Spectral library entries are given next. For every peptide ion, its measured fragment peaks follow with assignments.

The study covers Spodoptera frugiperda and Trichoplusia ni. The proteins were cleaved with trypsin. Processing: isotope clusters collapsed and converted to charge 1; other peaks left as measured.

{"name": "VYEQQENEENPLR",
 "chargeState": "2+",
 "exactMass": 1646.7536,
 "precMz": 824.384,
 "ions": [[136.08, 2912, "imm. Y"], [147.41, 9999], [147.42, 3252], [175.12, 4113, "y1"], [216.61, 1953], [235.15, 8495, "a2"], [240.10, 2741], [263.14, 3774, "b2"], [270.52, 2306], [303.18, 3034], [328.32, 3020], [385.26, 7245, "y3"], [792.33, 3037], [792.83, 4206], [871.44, 3454, "y7"], [1000.47, 9774, "y8"], [1001.49, 2871], [1128.53, 8197, "y9"], [1256.60, 4187, "y10"], [1385.63, 4445, "y11"], [1386.59, 2993]]}
Chance of being right: 99%

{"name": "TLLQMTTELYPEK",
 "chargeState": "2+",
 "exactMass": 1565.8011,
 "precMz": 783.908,
 "ions": [[120.08, 1256], [131.12, 935], [133.06, 728], [147.11, 562, "y1"], [175.09, 718], [178.24, 500], [185.17, 622], [187.14, 7934, "a2"], [212.10, 495], [215.14, 7084, "b2"], [225.12, 464], [227.10, 998, "PE internal"], [234.11, 965], [242.15, 2807, "LQ internal"], [276.16, 591, "y2"], [328.22, 1404, "b3"], [373.21, 9999, "y3"], [445.23, 686, "TTEL internal"], [456.28, 507, "b4"], [463.19, 522], [506.21, 823], [536.27, 4128, "y4"], [576.27, 504], [619.29, 492], [649.36, 1227, "y5"], [687.31, 469], [747.35, 808], [778.39, 740, "y6"], [859.44, 593], [879.45, 1877, "y7"], [976.42, 837], [980.49, 4826, "y8"], [1032.50, 798], [1100.59, 560], [1111.54, 7079, "y9"], [1221.58, 820, "y10-H2O"], [1222.57, 1354, "y10-NH3"], [1239.60, 3008, "y10"], [1352.68, 1351, "y11"], [1353.66, 1680]]}
Chance of being right: 99%

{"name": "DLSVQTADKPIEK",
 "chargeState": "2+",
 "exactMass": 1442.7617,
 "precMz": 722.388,
 "ions": [[129.10, 1134, "y1-H2O"], [147.11, 1544, "y1"], [159.11, 2240, "SV-CO internal"], [187.11, 765, "SV internal"], [201.12, 6464, "a2"], [228.14, 462, "VQ internal"], [229.12, 4257, "b2"], [258.14, 668, "y2-H2O"], [276.16, 1532, "y2"], [298.10, 584], [298.14, 7880, "b3-H2O"], [315.17, 592, "SVQ internal"], [316.15, 5839, "b3"], [329.14, 529], [369.22, 544], [397.21, 3213, "b4-H2O"], [486.29, 7123, "y4"], [506.28, 1334, "y9-H2O 2+"], [506.77, 1654, "y9-NH3 2+"], [515.28, 1083], [614.39, 4223, "y5"], [708.32, 660], [713.36, 502], [713.88, 568], [729.42, 2369, "y6"], [755.40, 508], [800.46, 3269, "y7"], [871.38, 2340], [883.46, 472], [884.47, 543, "y8-NH3"], [901.50, 9999, "y8"], [984.47, 1346], [985.48, 1449], [1011.55, 1736, "y9-H2O"], [1012.54, 4028], [1013.53, 1841], [1029.56, 6664, "y9"], [1128.63, 3137, "y10"], [1197.65, 734, "y11-H2O"], [1215.66, 7001, "y11"]]}
Chance of being right: 99%

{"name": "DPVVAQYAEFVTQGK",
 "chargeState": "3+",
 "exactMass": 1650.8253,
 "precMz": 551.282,
 "ions": [[120.08, 3969, "imm. F"], [129.10, 768, "y1-H2O"], [136.08, 4741, "imm. Y"], [157.13, 528], [209.14, 1964], [219.15, 791], [227.99, 502], [229.12, 602], [237.13, 1918], [264.10, 619], [282.11, 637], [287.14, 508, "TQG internal"], [296.20, 668, "PVV internal"], [312.16, 2812, "b3"], [314.18, 596], [315.17, 606, "y3-NH3"], [332.19, 889, "y3"], [358.18, 616], [369.18, 3352], [374.10, 612], [411.23, 2190, "b4"], [412.34, 616], [423.20, 639], [433.24, 4519, "y4"], [482.26, 2035, "b5"], [504.25, 770], [532.24, 9999], [532.32, 3315], [610.32, 5771, "b6"], [645.33, 6908], [649.18, 551], [650.33, 773], [677.32, 992], [679.38, 4951, "y6"], [773.39, 4460, "b7"], [791.41, 987], [808.42, 4873, "y7"], [809.40, 948], [844.42, 950, "b8"], [1042.58, 685]]}
Chance of being right: 99%

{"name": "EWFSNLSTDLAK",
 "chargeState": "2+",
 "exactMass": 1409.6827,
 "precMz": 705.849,
 "ions": [[120.08, 7026, "imm. F"], [129.10, 490, "y1-H2O"], [130.07, 1206], [132.08, 378], [136.08, 415], [147.11, 1032, "y1"], [157.06, 3669], [159.09, 463, "imm. W"], [173.13, 427], [187.09, 531], [201.12, 512, "y2-NH3"], [202.08, 440, "SN internal"], [207.11, 529, "FS-CO internal"], [213.16, 358], [218.15, 1285, "y2"], [235.11, 626, "FS internal"], [270.12, 2859], [280.11, 1426], [288.13, 5039, "a2"], [298.12, 4052, "b2-H2O"], [304.12, 583, "STD internal"], [316.13, 2251, "b2"], [331.23, 1280, "y3"], [349.15, 456, "FSN internal"], [417.20, 1178, "LSTD internal"], [445.19, 1223, "b3-H2O"], [446.26, 881, "y4"], [478.40, 374], [488.24, 441], [547.31, 1902, "y5"], [634.34, 6410, "y6"], [677.38, 1683], [747.43, 3684, "y7"], [759.35, 1225, "b6-H2O"], [861.47, 3303, "y8"], [913.47, 482], [931.48, 1937, "y9-NH3"], [948.50, 9999, "y9"], [1078.56, 455, "y10-NH3"], [1095.57, 9267, "y10"]]}
Chance of being right: 99%

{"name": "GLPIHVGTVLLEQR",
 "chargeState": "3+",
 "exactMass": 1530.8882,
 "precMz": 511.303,
 "ions": [[120.08, 516], [143.12, 8466, "a2"], [171.11, 1684, "b2"], [183.15, 762], [203.12, 466], [209.14, 547, "HV-CO internal"], [237.14, 1332, "HV internal"], [279.15, 530], [302.70, 364], [303.18, 4062, "y2"], [329.70, 407, "y5 2+"], [338.71, 707], [348.20, 2347, "PIH internal"], [352.71, 578], [378.21, 1510], [432.22, 4582, "y3"], [447.27, 575, "PIHV internal"], [484.28, 412, "LLEQ internal"], [545.30, 9999, "y4"], [587.33, 445], [605.34, 1279, "PIHVGT internal"], [637.87, 520], [658.39, 4196, "y5"], [680.34, 575], [686.20, 399], [686.40, 2131], [704.41, 1797], [705.40, 1153], [757.45, 1369, "y6"], [793.42, 1842], [817.49, 1251], [874.51, 1487, "b9"], [915.53, 8876, "y8"], [917.55, 450], [924.47, 420], [1014.59, 5068, "y9"], [1041.93, 413], [1151.66, 8334, "y10"], [1361.80, 5209, "y12"], [1378.53, 441]]}
Chance of being right: 99%